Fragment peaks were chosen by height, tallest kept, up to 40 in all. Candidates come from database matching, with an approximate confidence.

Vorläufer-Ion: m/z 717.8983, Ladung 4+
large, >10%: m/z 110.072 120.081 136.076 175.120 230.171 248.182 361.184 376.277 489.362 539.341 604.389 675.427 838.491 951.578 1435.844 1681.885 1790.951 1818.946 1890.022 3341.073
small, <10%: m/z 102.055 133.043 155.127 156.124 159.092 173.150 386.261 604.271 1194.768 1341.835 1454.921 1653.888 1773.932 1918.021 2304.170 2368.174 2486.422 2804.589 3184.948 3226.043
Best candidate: MLK[+229.1629]DK[+229.1629]FNEC[+57.0215]GHVLYADIK[+229.1629]
How sure: fairly high
Modifications: a TMT 6/10/11-plex tag on K3, a TMT 6/10/11-plex tag on K5, carbamidomethylation on C9 and a TMT 6/10/11-plex tag on K18
Formula: C121[13C]12H213N28[15N]3O34S2
Calculated monoisotopic mass: 2867.5646 Da
Precursor mass error: -0.2 ppm
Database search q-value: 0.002
Protein match: Heterogeneous nuclear ribonucleoprotein M (HNRNPM, P52272)
Residues: 668-685
Assignments:
* 376.277 = y1 +K[+229.1629]
* 489.362 = y2 +I
* 604.389 = y3 +D
* 675.427 = y4 +A
* 838.491 = y5 +Y
* 951.578 = y6 +L
* 1681.885 = b10
* 1818.946 = b11 +H
* 1918.021 = b12 +V
* 1653.888 = a10
* 1790.951 = a11
* 1890.022 = a12
* 102.055 = immonium E
* 110.072 = immonium H
* 120.081 = immonium F
* 133.043 = immonium C(cam)
* 136.076 = immonium Y
* 230.171 = whole tag

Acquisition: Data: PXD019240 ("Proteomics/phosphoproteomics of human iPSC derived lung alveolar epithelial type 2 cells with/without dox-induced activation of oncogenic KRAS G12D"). The biological material was derived from Homo sapiens. Sample conditions: strain: iPSC line with NKX2-1 GFP and SFTPC tdTomato reporters; material: iPSC-derived alveolar epithelial type 2 cells; genotype: doxycycline-inducible KRAS G12D in AAVS1; extract: whole proteome; tmt mix: doxycycline vs vehicle. The peptides come from proteins digested with trypsin. MS/MS acquired on Q Exactive HF-X. The software merged each recognised isotope cluster into one peak at charge 1.